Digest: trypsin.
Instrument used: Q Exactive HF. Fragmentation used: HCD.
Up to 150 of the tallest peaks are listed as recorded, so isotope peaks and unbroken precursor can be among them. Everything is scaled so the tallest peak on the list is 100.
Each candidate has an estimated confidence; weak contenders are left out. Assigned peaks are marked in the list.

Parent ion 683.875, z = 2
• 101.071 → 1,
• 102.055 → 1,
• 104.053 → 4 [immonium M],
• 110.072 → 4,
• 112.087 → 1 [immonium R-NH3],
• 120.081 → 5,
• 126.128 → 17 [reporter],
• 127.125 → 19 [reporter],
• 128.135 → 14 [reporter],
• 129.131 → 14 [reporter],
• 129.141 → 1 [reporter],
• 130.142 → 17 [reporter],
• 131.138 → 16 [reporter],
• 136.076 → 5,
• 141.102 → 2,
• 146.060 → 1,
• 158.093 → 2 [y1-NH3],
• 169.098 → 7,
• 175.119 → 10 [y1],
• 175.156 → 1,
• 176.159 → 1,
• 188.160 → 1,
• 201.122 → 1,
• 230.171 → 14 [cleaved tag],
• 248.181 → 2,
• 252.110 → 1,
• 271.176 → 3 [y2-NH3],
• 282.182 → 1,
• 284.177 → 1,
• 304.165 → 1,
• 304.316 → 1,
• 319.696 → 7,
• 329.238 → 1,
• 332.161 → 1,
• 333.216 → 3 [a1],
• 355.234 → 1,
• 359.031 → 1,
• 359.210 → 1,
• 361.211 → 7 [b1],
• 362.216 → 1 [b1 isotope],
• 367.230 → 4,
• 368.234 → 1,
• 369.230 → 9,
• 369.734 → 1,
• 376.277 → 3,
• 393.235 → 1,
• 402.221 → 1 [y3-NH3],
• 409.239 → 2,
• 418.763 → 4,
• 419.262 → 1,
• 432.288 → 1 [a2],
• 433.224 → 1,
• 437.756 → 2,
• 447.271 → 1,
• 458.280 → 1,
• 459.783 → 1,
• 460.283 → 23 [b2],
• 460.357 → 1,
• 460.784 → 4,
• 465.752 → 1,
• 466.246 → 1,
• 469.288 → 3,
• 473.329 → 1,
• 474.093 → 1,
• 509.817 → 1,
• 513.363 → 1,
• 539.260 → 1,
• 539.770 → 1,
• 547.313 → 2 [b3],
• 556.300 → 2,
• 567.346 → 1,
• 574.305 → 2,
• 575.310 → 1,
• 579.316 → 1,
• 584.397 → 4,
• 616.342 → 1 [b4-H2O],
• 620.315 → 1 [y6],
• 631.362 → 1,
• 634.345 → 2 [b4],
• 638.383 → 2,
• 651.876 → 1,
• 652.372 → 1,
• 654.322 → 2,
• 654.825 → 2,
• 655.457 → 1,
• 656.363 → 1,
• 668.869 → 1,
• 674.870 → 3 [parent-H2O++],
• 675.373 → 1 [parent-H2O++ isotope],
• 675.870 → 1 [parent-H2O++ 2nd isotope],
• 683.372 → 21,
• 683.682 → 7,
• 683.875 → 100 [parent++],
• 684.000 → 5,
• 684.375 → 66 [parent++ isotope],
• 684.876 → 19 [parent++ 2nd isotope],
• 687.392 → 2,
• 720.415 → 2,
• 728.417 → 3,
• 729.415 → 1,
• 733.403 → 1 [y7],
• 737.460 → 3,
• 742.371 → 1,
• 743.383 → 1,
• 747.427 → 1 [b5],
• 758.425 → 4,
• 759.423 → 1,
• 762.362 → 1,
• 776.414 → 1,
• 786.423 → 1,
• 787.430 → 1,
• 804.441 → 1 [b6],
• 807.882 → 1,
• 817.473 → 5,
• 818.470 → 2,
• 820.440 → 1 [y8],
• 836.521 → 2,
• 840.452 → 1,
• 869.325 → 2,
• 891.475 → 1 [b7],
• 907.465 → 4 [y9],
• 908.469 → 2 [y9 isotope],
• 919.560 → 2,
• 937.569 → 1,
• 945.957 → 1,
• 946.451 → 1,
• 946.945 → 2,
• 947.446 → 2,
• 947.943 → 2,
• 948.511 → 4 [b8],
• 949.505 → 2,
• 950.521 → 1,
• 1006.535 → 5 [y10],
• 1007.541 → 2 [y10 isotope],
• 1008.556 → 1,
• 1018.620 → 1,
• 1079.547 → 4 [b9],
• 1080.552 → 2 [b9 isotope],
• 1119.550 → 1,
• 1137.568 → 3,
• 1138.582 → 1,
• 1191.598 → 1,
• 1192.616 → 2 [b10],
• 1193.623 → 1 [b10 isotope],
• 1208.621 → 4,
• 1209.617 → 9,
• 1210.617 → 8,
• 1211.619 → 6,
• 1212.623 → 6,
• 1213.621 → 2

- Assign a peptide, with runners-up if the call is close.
  1) [+229.1629]-MVSSLGSGMIR 99%
Another precursor seems to contribute: [+229.1629]-AASDIAMTELPPTHPIR (3+, m/z 683.71): b4 574.305 | b5 687.392 | y6 720.415 | b6 758.425 | y7 817.473 | b9 1119.550